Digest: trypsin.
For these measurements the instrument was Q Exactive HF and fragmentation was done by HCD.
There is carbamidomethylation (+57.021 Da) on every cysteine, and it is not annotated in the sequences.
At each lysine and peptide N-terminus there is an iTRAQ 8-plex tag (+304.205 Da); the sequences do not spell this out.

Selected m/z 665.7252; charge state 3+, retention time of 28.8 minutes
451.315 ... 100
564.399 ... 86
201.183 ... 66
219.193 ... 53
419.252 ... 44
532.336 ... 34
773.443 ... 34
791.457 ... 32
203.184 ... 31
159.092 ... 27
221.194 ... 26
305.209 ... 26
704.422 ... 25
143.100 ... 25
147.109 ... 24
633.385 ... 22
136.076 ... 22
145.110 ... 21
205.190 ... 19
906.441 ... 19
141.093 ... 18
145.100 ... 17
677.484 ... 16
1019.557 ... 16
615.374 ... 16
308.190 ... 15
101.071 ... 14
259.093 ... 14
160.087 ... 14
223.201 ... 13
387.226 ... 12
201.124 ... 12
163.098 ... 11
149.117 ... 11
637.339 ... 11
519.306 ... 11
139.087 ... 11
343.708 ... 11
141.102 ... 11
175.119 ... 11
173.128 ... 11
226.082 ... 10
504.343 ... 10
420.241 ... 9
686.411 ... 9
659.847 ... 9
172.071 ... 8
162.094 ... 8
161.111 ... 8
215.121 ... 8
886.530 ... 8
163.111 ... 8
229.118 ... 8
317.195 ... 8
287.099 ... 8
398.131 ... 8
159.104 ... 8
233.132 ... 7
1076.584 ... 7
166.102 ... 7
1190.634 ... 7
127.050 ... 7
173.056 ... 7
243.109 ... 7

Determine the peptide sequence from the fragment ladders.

Precursor at m/z 665.7252 and 3+, hence neutral mass 1994.154 Da.

y ions in order from the C-terminus, measured from water plus a proton (19.018):
y1 451.315: +432.297 = K(+304.21)
y2 564.399: +113.084 = L/I
y3 677.484: +113.085 = L/I
Final y -> MH+: 1317.68 = an unassigned stretch

Stepping through the b ions from the N-terminus, beginning from a proton (1.007):
b1 419.252: +418.245 = N with the terminal +304.21
b2 532.336: +113.084 = L/I
b3 633.385: +101.049 = T
b4 704.422: +71.037 = A
b5 791.457: +87.035 = S
b7 1019.557: +228.100 = possibly D + L/I, or E + V, or M + P, or N + N
b8 1076.584: +57.027 = G
b9 1190.634: +114.050 = N

Given the precursor mass, the b ion at 1190.634 and the y ion at 677.484 break bonds that are 128.05 apart: Q

Partial sequence: NLTAS{228.100}GNQLLK. Leu and Ile weigh the same, so both are written L.

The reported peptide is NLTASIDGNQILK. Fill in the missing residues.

Gap 228.100 -> ID (228.111)
Calculated mass 1994.162 Da; observed 1994.154 Da.

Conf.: 99%
Annotated peaks: 101.071 -> immonium Q, 287.099 -> internal-DGN, 305.209 -> tag ion, 419.252 -> b1, 451.315 -> y1, 504.343 -> a2, 532.336 -> b2, 564.399 -> y2, 615.374 -> b3-H2O, 633.385 -> b3, 677.484 -> y3, 686.411 -> b4-H2O, 704.422 -> b4, 773.443 -> b5-H2O, 791.457 -> b5, 886.530 -> b6-H2O, 1019.557 -> b7, 1076.584 -> b8, 1190.634 -> b9